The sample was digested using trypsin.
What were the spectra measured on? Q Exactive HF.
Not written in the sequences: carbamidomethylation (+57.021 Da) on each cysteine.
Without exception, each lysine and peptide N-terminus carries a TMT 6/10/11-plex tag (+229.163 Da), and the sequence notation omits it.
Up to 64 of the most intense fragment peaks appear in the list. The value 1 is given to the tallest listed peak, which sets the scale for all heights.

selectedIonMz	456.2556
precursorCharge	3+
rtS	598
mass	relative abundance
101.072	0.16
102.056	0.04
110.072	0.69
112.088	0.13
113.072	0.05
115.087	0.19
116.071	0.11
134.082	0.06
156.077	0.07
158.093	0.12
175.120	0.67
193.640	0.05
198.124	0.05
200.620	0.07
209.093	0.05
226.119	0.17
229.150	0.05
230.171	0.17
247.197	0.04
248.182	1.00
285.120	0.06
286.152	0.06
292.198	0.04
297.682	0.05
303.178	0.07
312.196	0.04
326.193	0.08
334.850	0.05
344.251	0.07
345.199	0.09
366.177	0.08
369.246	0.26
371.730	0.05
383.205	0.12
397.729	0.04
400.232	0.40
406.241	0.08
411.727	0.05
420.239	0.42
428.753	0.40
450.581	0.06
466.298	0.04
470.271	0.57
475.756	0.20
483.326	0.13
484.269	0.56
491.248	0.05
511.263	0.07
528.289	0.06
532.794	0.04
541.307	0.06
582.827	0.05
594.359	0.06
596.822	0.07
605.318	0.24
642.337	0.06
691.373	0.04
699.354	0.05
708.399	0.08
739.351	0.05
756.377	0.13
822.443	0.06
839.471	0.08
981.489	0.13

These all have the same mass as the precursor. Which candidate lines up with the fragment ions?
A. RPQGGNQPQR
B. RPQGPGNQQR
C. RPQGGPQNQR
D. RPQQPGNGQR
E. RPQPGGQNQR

RPQGGNQPQR, option A.

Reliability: firm
Peak identities:
imm Q: 101.072
imm R-NH3: 112.088
y1-NH3+: 158.093
y1+: 175.120
b1++: 193.640
int PQ-CO: 198.124
y3++: 200.620
int PQ: 226.119
intact tag: 230.171
y2-NH3+: 286.152
b3-NH3++: 297.682
y2+: 303.178
b4-NH3++: 326.193
y3-NH3+: 383.205
y3+: 400.232
b6-NH3++: 411.727
b6++: 420.239
precursor-NH3+++: 450.581
b2-NH3+: 466.298
b7-NH3++: 475.756
b2+: 483.326
b7++: 484.269
y9++: 491.248
y4-NH3+: 511.263
y4+: 528.289
b8++: 532.794
b3-NH3+: 594.359
b9++: 596.822
y5+: 642.337
y6+: 699.354
b5-NH3+: 708.399
y7-NH3+: 739.351
y7+: 756.377
b6-NH3+: 822.443
b6+: 839.471
y9+: 981.489